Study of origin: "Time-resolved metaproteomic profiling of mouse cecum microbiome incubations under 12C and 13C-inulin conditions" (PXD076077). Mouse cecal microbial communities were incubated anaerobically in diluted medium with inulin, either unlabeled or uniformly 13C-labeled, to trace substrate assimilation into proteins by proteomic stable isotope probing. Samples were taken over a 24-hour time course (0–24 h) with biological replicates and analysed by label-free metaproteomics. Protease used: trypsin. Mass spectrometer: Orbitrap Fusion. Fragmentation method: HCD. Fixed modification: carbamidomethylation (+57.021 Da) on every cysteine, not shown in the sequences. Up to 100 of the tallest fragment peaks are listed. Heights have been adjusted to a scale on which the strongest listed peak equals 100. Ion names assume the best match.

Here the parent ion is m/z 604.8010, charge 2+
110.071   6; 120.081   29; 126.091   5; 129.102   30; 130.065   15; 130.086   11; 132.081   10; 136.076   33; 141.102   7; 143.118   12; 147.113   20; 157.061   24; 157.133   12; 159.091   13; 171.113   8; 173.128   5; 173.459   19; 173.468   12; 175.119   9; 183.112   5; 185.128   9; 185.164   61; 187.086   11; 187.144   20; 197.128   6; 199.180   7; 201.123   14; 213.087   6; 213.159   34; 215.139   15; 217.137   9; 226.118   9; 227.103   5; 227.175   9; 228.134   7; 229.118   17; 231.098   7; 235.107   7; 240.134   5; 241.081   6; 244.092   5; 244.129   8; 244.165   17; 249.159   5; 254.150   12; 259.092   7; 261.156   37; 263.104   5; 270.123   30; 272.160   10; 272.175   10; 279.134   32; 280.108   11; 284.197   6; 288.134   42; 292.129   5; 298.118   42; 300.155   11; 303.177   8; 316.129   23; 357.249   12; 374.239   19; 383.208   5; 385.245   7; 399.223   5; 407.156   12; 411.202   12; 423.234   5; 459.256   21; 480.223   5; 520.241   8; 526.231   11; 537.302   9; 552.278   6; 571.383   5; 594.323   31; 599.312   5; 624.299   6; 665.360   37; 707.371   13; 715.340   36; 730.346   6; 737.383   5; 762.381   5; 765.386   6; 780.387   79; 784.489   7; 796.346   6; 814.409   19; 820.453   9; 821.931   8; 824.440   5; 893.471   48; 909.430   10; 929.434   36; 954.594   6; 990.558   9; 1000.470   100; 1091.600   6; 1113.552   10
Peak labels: y1-H2O (129.102) | y1-NH3 (130.086) | imm Y (136.076) | y1 (147.113) | imm W (159.091) | internal-DAG (244.092) | y2-NH3 (244.129) | y2 (261.156) | a2 (288.134) | internal-AGY (292.129) | b2-H2O (298.118) | internal-LDA (300.155) | b2 (316.129) | y3 (374.239) | internal-DAGY (407.156) | b3-H2O (411.202) | b4-H2O (526.231) | y4 (537.302) | y5 (594.323) | y6 (665.360) | y7-H2O (762.381) | y7 (780.387) | y8 (893.471)
Call: EWLDAGYLNK
Probability: 99%
Mods: none | Calculated monoisotopic mass: 1207.5873 Da | Matched intensity: 36% | Cleavages seen: 8 of 9